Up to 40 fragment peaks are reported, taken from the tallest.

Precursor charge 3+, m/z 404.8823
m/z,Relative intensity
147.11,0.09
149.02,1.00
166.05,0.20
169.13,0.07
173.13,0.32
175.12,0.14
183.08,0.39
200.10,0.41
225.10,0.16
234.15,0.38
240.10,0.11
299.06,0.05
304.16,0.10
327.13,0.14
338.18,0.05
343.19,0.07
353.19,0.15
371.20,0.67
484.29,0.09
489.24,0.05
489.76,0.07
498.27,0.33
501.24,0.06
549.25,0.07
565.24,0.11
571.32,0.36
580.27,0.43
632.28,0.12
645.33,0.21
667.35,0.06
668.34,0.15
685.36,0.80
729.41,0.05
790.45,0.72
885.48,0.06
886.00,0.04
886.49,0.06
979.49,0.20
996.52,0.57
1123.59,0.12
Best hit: AQQSLNSIHSK, 0.99
PTMs: none
Elemental formula: C50H85N17O18
Bond coverage: 8 of 10
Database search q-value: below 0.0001
Observed mass: 1211.625 Da
Residues the ladder does not order: A1-Q2, S4-L5
Fragment annotation:
| m/z | ion |
|---|---|
| 147.11 | y1 +K |
| 234.15 | y2 +S |
| 371.20 | y3 +H |
| 484.29 | y4 +I |
| 571.32 | y5 +S |
| 685.36 | y6 +N |
| 343.19 | y6++ |
| 885.48 | y8 +SL |
| 200.10 | b2 +AQ |
| 979.49 | b9 |
| 353.19 | y3-H2O |
| 667.35 | y6-H2O |
| 668.34 | y6-NH3 |
| 498.27 | y9-H2O++ |
| 1123.59 | y10-H2O |
| 183.08 | b2-NH3 |
| 225.10 | int. HS |
| 338.18 | int. SIH |

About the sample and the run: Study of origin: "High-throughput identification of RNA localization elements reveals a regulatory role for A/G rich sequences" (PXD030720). The sample analysed here came from Mus musculus. Experimental condition: material: RNA pull-down eluate from differentiated neuronal cell lysate; extract: desthiobiotinylated RNA affinity purification. Peptides were generated by digestion with trypsin. Recorded on Q Exactive HF. Fragment m/z values are singly charged equivalents where a charge could be assigned, and as recorded otherwise.